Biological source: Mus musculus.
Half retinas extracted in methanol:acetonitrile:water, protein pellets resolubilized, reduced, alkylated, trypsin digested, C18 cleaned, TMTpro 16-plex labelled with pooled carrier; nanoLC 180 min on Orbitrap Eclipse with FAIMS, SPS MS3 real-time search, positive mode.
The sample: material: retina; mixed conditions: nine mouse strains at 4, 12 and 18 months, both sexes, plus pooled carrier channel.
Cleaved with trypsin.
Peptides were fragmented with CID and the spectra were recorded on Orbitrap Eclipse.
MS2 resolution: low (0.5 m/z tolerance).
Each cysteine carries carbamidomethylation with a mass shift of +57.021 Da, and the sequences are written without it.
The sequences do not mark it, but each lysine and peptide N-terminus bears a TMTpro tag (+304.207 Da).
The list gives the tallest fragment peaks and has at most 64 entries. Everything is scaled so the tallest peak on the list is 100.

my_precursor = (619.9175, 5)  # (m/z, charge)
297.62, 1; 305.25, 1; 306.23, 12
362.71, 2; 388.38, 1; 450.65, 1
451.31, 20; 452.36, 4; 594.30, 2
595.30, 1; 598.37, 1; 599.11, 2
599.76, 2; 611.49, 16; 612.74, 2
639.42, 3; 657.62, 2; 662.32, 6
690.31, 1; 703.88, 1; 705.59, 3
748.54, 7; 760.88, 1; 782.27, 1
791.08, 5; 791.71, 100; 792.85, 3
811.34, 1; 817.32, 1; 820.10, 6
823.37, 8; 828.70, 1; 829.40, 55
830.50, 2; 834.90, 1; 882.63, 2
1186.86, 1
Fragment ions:
* 451.31 = y1
* 611.49 = y2
* 306.23 = y2(2+)
* 705.59 = b16(3+)
* 748.54 = b17(3+)
* 791.71 = b18(3+)
* 829.40 = b19(3+)
* 823.37 = b19-H2O(3+)
* 452.36 = y1 isotope
What it could be:
#1 CEAFGWHTIIVDGHSVEELCK - 0.90
Modified residues: only the fixed ones | Chemical formula: C125[13C]14H213N31[15N]4O40S2 | Calculated mass: 3094.5502 Da | Mass error: +0.3 ppm | Matched intensity: 80% | Cleavages seen: 5 of 20 | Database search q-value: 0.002 | Protein's organism: Mus musculus